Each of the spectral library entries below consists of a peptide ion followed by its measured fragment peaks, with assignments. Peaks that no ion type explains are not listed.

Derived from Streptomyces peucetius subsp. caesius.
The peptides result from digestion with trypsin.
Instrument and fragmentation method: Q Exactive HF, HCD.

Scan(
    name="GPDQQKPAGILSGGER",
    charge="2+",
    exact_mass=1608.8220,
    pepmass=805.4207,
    moz=[127.087, 155.082, 175.119, 213.088, 257.126, 257.163, 270.108, 287.135, 341.148, 380.154, 381.140, 398.167, 418.206, 505.236, 508.218, 509.198, 526.226, 618.320, 654.324, 661.859, 662.352, 670.869, 728.385, 788.428, 796.903, 859.470, 938.509, 939.492, 956.516, 1084.609, 1195.633, 1212.671],
    height=[4, 4, 6, 2, 2, 2, 9, 7, 3, 4, 6, 12, 2, 5, 3, 5, 8, 6, 5, 4, 4, 2, 2, 5, 6, 4, 3, 3, 100, 17, 2, 5],
    annotation=["a2", "b2", "y1", "PD internal", "QQ internal", "QK internal", "b3", "y2-NH3", "PDQ internal", "b4-H2O", "b4-NH3", "b4", "y4", "y5", "b5-H2O", "b5-NH3", "b5", "y6", "b6", "y13-H2O++", "y13-NH3++", "y13++", "y14++", "y8", "prec-NH3++", "y9", "y10-H2O", "y10-NH3", "y10", "y11", "y12-NH3", "y12"]
)
Certainty: 0.99

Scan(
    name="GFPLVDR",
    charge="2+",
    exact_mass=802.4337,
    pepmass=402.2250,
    moz=[70.066, 72.081, 86.097, 112.087, 120.081, 158.092, 175.119, 177.103, 183.149, 205.097, 211.144, 300.180, 389.215, 502.299, 599.354],
    height=[100, 8, 32, 4, 29, 5, 58, 35, 20, 4, 8, 27, 23, 19, 11],
    annotation=["immonium P", "immonium V", "immonium L/I", "immonium R-NH3", "immonium F", "y1-NH3", "y1", "a2", "PL-CO internal", "b2", "PL internal", "y5++", "y3", "y4", "y5"]
)
Certainty: 0.90

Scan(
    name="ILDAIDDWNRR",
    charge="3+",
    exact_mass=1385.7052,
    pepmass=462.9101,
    moz=[112.087, 159.077, 159.092, 175.119, 187.071, 199.181, 227.175, 229.118, 300.155, 316.175, 373.689, 428.237, 431.203, 487.745, 523.262, 572.265, 580.776, 614.312, 631.342, 637.318, 729.344, 844.365],
    height=[8, 13, 8, 33, 10, 66, 11, 18, 15, 98, 44, 7, 8, 7, 74, 12, 100, 10, 7, 39, 10, 26],
    annotation=["immonium R-NH3", "DA-CO internal", "immonium W", "y1", "DA internal", "a2", "b2", "LD internal", "LDA internal", "y4++", "y5++", "y3-NH3", "y6++", "y7++", "y8++", "y9-NH3++", "y9++", "y4-NH3", "y4", "y10++", "y5-NH3", "y6-NH3"]
)
Certainty: 0.99

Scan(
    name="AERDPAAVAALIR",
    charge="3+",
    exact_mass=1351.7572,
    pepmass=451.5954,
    moz=[175.119, 256.166, 271.177, 288.204, 320.656, 401.288, 472.211, 472.323, 543.362, 640.301, 642.432, 683.345, 711.341, 713.471],
    height=[61, 11, 14, 12, 11, 23, 13, 44, 100, 25, 18, 23, 72, 12],
    annotation=["y1", "AAL internal", "y2-NH3", "y2", "b6++", "y3", "b4", "y4", "y5", "b6", "y6", "a7", "b7", "y7"]
)
Certainty: 0.99

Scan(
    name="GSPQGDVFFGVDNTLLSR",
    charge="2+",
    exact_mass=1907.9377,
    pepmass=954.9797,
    moz=[175.119, 226.119, 262.152, 283.141, 398.167, 488.325, 703.408, 818.439, 882.946, 974.529, 1121.598, 1268.667, 1367.727],
    height=[32, 85, 17, 17, 87, 11, 35, 18, 21, 79, 79, 100, 35],
    annotation=["y1", "PQ internal", "y2", "PQG internal", "PQGD internal", "y4", "y6", "y7", "y16++", "y9", "y10", "y11", "y12"]
)
Certainty: 0.99